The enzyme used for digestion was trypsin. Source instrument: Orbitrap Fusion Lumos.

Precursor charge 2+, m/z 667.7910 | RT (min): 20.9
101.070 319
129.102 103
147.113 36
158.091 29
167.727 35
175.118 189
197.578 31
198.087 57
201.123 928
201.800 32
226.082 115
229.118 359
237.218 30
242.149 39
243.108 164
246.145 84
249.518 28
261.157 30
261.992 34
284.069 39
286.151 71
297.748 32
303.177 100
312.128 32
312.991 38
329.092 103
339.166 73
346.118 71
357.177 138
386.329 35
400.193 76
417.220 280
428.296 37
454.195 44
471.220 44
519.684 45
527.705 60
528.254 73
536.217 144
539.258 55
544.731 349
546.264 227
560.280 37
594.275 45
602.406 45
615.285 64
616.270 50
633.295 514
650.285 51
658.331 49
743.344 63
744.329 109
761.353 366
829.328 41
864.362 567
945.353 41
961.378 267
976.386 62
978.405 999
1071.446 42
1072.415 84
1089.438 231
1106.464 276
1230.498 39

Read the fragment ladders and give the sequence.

Neutral mass 1333.567 Da (precursor m/z 667.7910, 2+).

y series, read from the C-terminus, starting from water plus a proton (19.018):
y1 175.118: +156.100 = R
y2 303.177: +128.059 = Q
y3 417.220: +114.043 = N
y4 546.264: +129.044 = E
y5 633.295: +87.031 = S
y6 761.353: +128.058 = Q
y7 864.362: +103.009 = C
y8 978.405: +114.043 = N
y9 1106.464: +128.059 = Q
How far from the last y ion to MH+? 228.11 = possibly D + L/I, or E + V, or M + P (order not shown)

b series, read from the N-terminus, beginning at a proton (1.007):
b2 229.118: +228.111 = possibly D + L/I, or E + V, or M + P (order not shown)
b3 357.177: +128.059 = Q
b4 471.220: +114.043 = N

Combined: <gap 228.111>QNCQSENQR. These steps give only the mass of each gap.

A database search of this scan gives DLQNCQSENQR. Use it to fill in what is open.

Gap 228.111 -> DL (228.111)
Peptide mass: 1333.568 Da (calculated).

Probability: 99%
Matched peaks:
175.12 y1 +R
303.18 y2 +Q
417.22 y3 +N
546.26 y4 +E
633.30 y5 +S
761.35 y6 +Q
864.36 y7 +C
978.41 y8 +N
1106.46 y9 +Q
229.12 b2 +DL
357.18 b3 +Q
471.22 b4 +N
158.09 y1-NH3
286.15 y2-NH3
400.19 y3-NH3
528.25 y4-H2O
615.29 y5-H2O
616.27 y5-NH3
743.34 y6-H2O
744.33 y6-NH3
961.38 y8-NH3
1089.44 y9-NH3
544.73 y9-H2O²⁺
339.17 b3-H2O
454.20 b4-NH3
201.12 a2
242.15 internal LQ
243.11 internal QN
346.12 internal QNC
101.07 immonium Q